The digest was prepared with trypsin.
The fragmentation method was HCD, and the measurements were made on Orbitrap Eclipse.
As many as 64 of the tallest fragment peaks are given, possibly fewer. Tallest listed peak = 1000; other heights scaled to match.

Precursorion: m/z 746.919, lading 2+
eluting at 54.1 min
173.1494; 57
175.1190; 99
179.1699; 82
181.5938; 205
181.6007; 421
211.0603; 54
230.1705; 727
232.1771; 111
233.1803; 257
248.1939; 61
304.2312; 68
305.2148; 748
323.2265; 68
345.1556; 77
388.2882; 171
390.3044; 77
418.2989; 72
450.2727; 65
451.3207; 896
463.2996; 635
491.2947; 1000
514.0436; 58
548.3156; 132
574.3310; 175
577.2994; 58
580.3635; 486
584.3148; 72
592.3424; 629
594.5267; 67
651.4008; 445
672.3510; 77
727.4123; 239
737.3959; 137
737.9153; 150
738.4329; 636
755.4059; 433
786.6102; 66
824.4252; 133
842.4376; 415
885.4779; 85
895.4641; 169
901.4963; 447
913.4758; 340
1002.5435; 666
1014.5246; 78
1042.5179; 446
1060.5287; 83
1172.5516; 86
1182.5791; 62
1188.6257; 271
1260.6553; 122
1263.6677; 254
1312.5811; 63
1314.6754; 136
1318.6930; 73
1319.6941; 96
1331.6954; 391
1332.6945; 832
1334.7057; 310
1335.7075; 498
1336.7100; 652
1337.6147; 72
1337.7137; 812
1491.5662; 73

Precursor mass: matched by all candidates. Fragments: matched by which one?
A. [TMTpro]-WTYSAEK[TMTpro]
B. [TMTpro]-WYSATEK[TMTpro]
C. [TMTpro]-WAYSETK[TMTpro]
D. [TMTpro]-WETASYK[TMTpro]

[TMTpro]-WTYSAEK[TMTpro], candidate A. Matches among the b and y ions: 12 for A, 6 for B, 4 for C and 4 for D.

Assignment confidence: very strong
Fragment annotation:
- 305.2148: cleaved tag
- 451.3207: y1
- 463.2996: a1
- 491.2947: b1
- 574.3310: b2-H2O
- 580.3635: y2
- 592.3424: b2
- 651.4008: y3
- 727.4123: a3
- 737.3959: b3-H2O
- 737.9153: precursor-H2O++
- 738.4329: y4
- 755.4059: b3
- 824.4252: b4-H2O
- 842.4376: b4
- 885.4779: a5
- 895.4641: b5-H2O
- 901.4963: y5
- 913.4758: b5
- 1002.5435: y6
- 1014.5246: a6
- 1042.5179: b6